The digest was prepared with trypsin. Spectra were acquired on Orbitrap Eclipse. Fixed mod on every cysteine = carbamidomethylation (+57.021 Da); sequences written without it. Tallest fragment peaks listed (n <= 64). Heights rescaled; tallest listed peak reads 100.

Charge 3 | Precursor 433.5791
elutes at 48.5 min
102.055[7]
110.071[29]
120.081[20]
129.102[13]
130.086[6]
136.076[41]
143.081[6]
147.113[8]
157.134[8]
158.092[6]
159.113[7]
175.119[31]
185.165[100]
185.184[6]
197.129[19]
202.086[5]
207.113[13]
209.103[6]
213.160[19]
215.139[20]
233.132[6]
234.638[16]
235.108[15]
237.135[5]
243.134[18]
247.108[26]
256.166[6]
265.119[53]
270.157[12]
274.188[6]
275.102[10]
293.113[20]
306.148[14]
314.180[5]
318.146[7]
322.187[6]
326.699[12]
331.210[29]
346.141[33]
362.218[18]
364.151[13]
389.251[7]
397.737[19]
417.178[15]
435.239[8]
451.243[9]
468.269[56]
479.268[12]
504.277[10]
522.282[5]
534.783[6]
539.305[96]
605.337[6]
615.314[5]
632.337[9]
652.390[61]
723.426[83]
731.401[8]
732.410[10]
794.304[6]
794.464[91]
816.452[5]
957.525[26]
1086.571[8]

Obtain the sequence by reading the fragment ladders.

Converting the precursor at m/z 433.5791 (3+) to neutral mass gives 1297.715 Da.

y series from the C-terminal end, starting value H2O + H+ (19.018):
y1 175.119: +156.101 = R
y2 274.188: +99.069 = V
y3 331.210: +57.022 = G
y4 468.269: +137.059 = H
y5 539.305: +71.036 = A
y6 652.390: +113.085 = L/I
y7 723.426: +71.036 = A
y8 794.464: +71.038 = A
y9 957.525: +163.061 = Y
y10 1086.571: +129.046 = E
Subtract the last y ion from the whole peptide (MH+): 212.15 = possibly L/I + V (order not shown)

These steps get as far as [212.15 Da]EYAALAHGVR, leaving the gaps open. L is written for L/I.

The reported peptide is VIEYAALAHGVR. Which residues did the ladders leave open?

- VI: calculated 212.152, observed 212.15
Calculated mass 1297.714 Da; observed 1297.715 Da.

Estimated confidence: 99%
Interpreted peaks: imm. E = 102.055 | imm. H = 110.071 | imm. Y = 136.076 | internal-AA = 143.081 | y1-NH3 = 158.092 | y1 = 175.119 | a2 = 185.165 | internal-YA-CO = 207.113 | internal-AH = 209.103 | b2 = 213.160 | internal-IE-CO = 215.139 | y4²⁺ = 234.638 | internal-YA = 235.108 | internal-IE = 243.134 | internal-AAL = 256.166 | internal-EY-CO = 265.119 | y5²⁺ = 270.157 | y2 = 274.188 | internal-EY-H2O = 275.102 | internal-EY = 293.113 | internal-YAA = 306.148 | y3-NH3 = 314.180 | internal-LAH = 322.187 | y6²⁺ = 326.699 | y3 = 331.210 | internal-EYA-H2O = 346.141 | y7²⁺ = 362.218 | internal-EYA = 364.151 | y8²⁺ = 397.737 | y4-NH3 = 451.243 | y4 = 468.269 | y9²⁺ = 479.268 | y5-NH3 = 522.282 | y10-H2O²⁺ = 534.783 | y5 = 539.305 | y6 = 652.390 | y7 = 723.426 | y8 = 794.464 | y9 = 957.525 | y10 = 1086.571